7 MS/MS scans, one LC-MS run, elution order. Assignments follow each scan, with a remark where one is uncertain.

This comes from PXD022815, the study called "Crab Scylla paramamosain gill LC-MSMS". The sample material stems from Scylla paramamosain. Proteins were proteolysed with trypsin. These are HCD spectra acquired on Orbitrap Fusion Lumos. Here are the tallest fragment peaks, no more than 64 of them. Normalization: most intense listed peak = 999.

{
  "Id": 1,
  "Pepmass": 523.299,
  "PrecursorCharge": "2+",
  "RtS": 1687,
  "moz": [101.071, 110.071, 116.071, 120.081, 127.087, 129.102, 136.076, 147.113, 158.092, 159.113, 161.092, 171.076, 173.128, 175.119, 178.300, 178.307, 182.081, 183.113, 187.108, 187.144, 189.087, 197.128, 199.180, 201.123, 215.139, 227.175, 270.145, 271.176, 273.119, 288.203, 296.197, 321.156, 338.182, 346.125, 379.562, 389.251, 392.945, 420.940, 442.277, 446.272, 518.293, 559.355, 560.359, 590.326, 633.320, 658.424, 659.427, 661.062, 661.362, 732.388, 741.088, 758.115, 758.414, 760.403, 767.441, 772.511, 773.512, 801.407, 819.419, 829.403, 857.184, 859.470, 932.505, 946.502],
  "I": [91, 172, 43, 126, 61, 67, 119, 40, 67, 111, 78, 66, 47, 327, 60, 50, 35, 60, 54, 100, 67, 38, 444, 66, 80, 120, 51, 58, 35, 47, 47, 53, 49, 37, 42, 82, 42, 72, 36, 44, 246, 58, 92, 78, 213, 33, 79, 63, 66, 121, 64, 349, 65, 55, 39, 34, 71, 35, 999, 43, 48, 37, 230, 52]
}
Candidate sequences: {"ILSVDETIR": "99%"}
Share of listed intensity explained: 56%; Backbone bonds with an ion: 8 of 8; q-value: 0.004; Species: Scylla paramamosain; Precursor neutral mass: 1044.583 Da; Specificity: one end was not made by the enzyme
Matched peaks:
| m/z | ion |
|---|---|
| 819.419 | y7 |
| 199.180 | a2 |
| 175.119 | y1 |
| 518.293 | y4 |
| 932.505 | y8 |
| 633.320 | y5 |
| 732.388 | y6 |
| 227.175 | b2 |
| 159.113 | internal SV-CO |
| 187.144 | internal TI-CO |
| 389.251 | y3 |
| 215.139 | internal TI |
| 158.092 | y1-NH3 |
| 201.123 | internal LS |
| 183.113 | internal LS-H2O |
| 271.176 | y2-NH3 |
| 187.108 | internal SV |
| 288.203 | y2 |
| 173.128 | internal LS-CO |
| 296.197 | b3-H2O |
| 197.128 | internal TI-H2O |
| 346.125 | internal DET |
| 801.407 | y7-H2O |

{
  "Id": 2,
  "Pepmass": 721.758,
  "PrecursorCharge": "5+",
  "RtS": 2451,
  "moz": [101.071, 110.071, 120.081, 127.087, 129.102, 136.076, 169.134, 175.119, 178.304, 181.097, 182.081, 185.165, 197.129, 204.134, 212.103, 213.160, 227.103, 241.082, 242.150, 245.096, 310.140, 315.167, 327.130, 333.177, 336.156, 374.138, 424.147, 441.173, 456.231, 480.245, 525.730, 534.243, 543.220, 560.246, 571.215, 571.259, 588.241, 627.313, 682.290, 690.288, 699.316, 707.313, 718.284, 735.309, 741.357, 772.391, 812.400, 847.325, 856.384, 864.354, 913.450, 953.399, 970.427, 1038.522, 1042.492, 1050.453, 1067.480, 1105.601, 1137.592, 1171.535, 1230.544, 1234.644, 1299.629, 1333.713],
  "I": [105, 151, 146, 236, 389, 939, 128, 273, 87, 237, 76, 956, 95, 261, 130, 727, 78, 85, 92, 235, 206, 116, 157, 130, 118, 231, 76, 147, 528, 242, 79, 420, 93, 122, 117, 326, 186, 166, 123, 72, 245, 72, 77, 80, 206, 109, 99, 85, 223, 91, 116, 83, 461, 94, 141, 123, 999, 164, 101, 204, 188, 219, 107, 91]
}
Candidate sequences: {"M[Oxidation]PEPVLQVARPEDEVLQEEVKEETLQDGSHR selected as M+1": "70%", "MP[Oxidation]EPVLQVARPEDEVLQEEVKEETLQDGSHR selected as M+1": "20%"}
The site of the modification is ambiguous.
Species: Scylla paramamosain; Precursor neutral mass: 3603.754 Da (M+1 peak)
Matched peaks (best match):
| m/z | ion |
|---|---|
| 456.231 | y4 |
| 571.259 | y5 |
| 175.119 | y1 |
| 699.316 | y6 |
| 181.097 | b2-CH4SO |
| 245.096 | b2 |
| 374.138 | b3 |
| 310.140 | b3-CH4SO |
| 1171.535 | y10 |
| 110.071 | immonium H |
| 1042.492 | y9 |
| 682.290 | y6-NH3 |
| 913.450 | y8 |
| 1299.629 | y11 |
| 101.071 | immonium Q |
| 812.400 | y7 |

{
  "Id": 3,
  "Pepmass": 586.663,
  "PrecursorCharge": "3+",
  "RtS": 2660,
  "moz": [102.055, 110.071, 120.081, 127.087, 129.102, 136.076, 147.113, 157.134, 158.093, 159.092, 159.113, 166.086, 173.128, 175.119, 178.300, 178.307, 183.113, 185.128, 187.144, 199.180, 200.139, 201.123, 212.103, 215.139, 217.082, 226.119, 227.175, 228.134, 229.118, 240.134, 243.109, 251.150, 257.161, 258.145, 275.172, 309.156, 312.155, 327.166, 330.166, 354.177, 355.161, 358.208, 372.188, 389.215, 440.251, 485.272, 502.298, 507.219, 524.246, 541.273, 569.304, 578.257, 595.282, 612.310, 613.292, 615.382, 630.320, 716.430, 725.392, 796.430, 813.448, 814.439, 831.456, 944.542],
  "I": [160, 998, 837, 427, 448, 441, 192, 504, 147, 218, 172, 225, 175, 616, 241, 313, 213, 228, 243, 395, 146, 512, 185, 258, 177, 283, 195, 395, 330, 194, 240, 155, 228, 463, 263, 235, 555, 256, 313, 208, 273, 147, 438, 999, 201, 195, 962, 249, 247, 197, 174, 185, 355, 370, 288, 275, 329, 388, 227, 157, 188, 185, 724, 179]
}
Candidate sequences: {"QTGK[Carbamyl]TAIAIDTIINQK": "90%"}
Share of listed intensity explained: 42%; Backbone bonds with an ion: 9 of 15; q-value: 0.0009; Species: Scylla paramamosain; Precursor neutral mass: 1756.967 Da
Matched peaks:
| m/z | ion |
|---|---|
| 389.215 | y3 |
| 502.298 | y4 |
| 831.456 | y7 |
| 312.155 | internal IDT-H2O |
| 258.145 | y2-NH3 |
| 129.102 | y1-H2O |
| 372.188 | y3-NH3 |
| 716.430 | y6 |
| 612.310 | b6-H2O |
| 630.320 | b6 |
| 330.166 | internal IDT |
| 613.292 | b6-NH3 |
| 615.382 | y5 |
| 275.172 | y2 |
| 257.161 | y2-H2O |
| 725.392 | b7-H2O |
| 541.273 | b5-H2O |
| 485.272 | y4-NH3 |
| 147.113 | y1 |
| 813.448 | y7-H2O |
| 212.103 | b2-H2O |
| 814.439 | b8 |
| 944.542 | y8 |
| 796.430 | b8-H2O |

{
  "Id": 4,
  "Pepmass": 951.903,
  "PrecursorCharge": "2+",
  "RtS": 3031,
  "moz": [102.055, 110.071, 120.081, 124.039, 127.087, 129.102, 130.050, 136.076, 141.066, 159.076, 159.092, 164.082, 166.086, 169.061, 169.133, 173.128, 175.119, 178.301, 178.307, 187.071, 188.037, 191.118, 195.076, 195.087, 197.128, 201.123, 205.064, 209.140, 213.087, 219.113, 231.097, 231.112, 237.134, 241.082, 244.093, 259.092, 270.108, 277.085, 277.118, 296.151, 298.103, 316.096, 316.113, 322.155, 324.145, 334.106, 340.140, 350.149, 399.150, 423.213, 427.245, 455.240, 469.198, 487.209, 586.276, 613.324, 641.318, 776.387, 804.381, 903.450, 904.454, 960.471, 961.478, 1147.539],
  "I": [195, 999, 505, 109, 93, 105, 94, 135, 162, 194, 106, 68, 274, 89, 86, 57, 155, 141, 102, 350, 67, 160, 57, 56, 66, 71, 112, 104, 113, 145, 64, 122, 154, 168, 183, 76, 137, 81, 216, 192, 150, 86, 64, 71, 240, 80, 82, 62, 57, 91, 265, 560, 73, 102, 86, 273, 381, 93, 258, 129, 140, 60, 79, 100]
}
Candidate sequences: {"AFVHWYVGEGM[Oxidation]EEGEF": "90%"}
Share of listed intensity explained: 58%; Backbone bonds with an ion: 7 of 15; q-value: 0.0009; Precursor neutral mass: 1901.791 Da; Specificity: one end was not made by the enzyme
Matched peaks:
| m/z | ion |
|---|---|
| 110.071 | immonium H |
| 455.240 | b4 |
| 120.081 | immonium F |
| 641.318 | b5 |
| 166.086 | y1 |
| 613.324 | a5 |
| 427.245 | a4 |
| 804.381 | b6 |
| 277.118 | y2-H2O |
| 102.055 | immonium E |
| 244.093 | internal GEG |
| 191.118 | a2 |
| 298.103 | internal EEG-H2O |
| 219.113 | b2 |
| 904.454 | b7 13C |
| 136.076 | immonium Y |
| 903.450 | b7 |
| 159.092 | immonium W |
| 487.209 | internal HWY |
| 776.387 | a6 |
| 423.213 | internal VHW |
| 586.276 | internal VHWY |
| 316.096 | internal EGM[Oxidation]-H2O |
| 334.106 | internal EGM[Oxidation] |
| 316.113 | internal EEG |
| 960.471 | b8 |

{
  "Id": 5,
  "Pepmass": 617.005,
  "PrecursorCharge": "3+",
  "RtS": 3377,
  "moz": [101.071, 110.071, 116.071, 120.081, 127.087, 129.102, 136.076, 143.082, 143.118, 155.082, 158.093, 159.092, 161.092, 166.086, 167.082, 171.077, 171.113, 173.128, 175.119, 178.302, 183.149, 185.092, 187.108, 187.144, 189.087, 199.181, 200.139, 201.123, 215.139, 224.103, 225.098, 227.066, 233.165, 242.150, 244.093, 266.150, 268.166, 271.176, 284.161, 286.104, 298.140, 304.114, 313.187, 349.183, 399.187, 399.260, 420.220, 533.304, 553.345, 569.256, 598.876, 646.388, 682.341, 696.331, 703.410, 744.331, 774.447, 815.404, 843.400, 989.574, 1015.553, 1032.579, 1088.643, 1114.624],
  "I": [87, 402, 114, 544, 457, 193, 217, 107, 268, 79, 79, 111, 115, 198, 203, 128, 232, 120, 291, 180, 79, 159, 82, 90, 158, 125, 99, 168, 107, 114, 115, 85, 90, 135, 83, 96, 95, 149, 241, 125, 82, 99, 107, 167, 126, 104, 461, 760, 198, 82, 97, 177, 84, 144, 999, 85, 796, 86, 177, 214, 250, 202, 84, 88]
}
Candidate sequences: {"STLTDSLVSK[Carbamyl]AGIIASSR": "85%"}
Share of listed intensity explained: 52%; Backbone bonds with an ion: 9 of 17; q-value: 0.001; Precursor neutral mass: 1847.993 Da
Matched peaks:
| m/z | ion |
|---|---|
| 703.410 | y7 |
| 774.447 | y8 |
| 533.304 | y5 |
| 420.220 | y4 |
| 175.119 | y1 |
| 143.118 | internal GI-CO |
| 1015.553 | y10-NH3 |
| 284.161 | b3-H2O |
| 171.113 | internal GI |
| 1032.579 | y10 |
| 646.388 | y6 |
| 201.123 | internal SL |
| 349.183 | y3 |
| 189.087 | b2 |
| 242.150 | internal AGI |
| 171.077 | b2-H2O |
| 286.104 | internal TDS-H2O |
| 173.128 | internal SL-CO |
| 161.092 | a2 |
| 215.139 | internal TL |
| 304.114 | internal TDS |
| 187.144 | internal TL-CO |
| 1114.624 | y11-NH3 |
| 187.108 | internal VS |
| 158.093 | y1-NH3 |

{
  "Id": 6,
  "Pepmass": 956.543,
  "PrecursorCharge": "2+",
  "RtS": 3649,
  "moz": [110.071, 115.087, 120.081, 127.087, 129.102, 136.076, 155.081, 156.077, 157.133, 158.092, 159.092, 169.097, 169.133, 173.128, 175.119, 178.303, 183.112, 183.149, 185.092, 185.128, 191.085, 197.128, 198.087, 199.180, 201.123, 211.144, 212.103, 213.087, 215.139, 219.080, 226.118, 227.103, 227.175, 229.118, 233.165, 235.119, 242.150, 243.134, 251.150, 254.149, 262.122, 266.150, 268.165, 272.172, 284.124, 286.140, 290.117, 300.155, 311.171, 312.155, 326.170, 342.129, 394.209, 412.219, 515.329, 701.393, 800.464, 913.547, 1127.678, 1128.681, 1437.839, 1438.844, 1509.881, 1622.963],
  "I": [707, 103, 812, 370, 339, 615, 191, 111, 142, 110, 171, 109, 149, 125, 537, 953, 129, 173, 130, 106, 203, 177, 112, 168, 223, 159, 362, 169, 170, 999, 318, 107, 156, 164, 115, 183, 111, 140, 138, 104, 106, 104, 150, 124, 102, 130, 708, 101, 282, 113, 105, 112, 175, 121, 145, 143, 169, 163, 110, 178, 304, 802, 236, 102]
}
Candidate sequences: {"M[Oxidation]AAIAPNVTILVGELVGAR selected as M+1": "95%"}
Share of listed intensity explained: 38%; Backbone bonds with an ion: 9 of 18; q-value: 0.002; Species: Scylla paramamosain; Precursor neutral mass: 1911.071 Da (M+1 peak)
Matched peaks:
| m/z | ion |
|---|---|
| 219.080 | b2 |
| 1438.844 | y14 13C |
| 290.117 | b3 |
| 175.119 | y1 |
| 226.118 | b3-CH4SO |
| 1437.839 | y14 |
| 311.171 | internal PNV |
| 191.085 | a2 |
| 155.081 | b2-CH4SO |
| 1128.681 | y11 13C |
| 800.464 | y8 |
| 913.547 | y9 |
| 515.329 | y5 |
| 701.393 | y7 |
| 286.140 | internal VGE |
| 412.219 | internal PNVT |
| 1127.678 | y11 |
| 158.092 | y1-NH3 |
| 262.122 | a3 |
| 300.155 | internal GEL |

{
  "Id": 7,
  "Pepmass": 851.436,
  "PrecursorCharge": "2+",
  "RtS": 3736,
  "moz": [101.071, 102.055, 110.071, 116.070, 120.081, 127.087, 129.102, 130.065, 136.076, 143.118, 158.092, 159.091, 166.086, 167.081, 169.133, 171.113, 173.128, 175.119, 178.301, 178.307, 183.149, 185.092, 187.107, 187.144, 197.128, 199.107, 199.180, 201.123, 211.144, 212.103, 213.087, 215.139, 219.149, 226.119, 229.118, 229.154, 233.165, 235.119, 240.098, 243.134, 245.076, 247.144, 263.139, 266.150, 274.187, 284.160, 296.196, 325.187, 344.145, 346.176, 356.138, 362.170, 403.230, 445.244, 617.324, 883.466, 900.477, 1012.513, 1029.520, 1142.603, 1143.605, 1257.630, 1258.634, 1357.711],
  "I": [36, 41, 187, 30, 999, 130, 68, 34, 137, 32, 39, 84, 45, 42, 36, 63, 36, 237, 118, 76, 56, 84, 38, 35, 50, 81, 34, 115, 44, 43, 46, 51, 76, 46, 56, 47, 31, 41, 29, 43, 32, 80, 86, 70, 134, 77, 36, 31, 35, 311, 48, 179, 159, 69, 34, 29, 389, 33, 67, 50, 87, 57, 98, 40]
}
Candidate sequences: {"[Formyl]-AVFVDLEPSVVDEVR": "85%"}
Share of listed intensity explained: 65%; Backbone bonds with an ion: 10 of 14; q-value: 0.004; Precursor neutral mass: 1700.857 Da
Matched peaks:
| m/z | ion |
|---|---|
| 120.081 | immonium F |
| 900.477 | y8 |
| 346.176 | b3 |
| 175.119 | y1 |
| 362.170 | internal FVD |
| 403.230 | y3 |
| 274.187 | y2 |
| 201.123 | internal DL-CO |
| 185.092 | internal PS |
| 199.107 | b2 |
| 247.144 | internal VF |
| 284.160 | internal PSV |
| 219.149 | internal VF-CO |
| 266.150 | internal PSV-H2O |
| 445.244 | b4 |
| 1029.520 | y9 |
| 171.113 | a2 |
| 1257.630 | y11 |
| 229.118 | internal DL |
| 215.139 | internal LE-CO |
| 1142.603 | y10 |
| 243.134 | internal LE |
| 167.081 | internal PS-H2O |
| 102.055 | immonium E |
| 158.092 | y1-NH3 |
| 187.107 | internal SV |
| 344.145 | internal VDE |
| 617.324 | y5 |
| 245.076 | internal DE |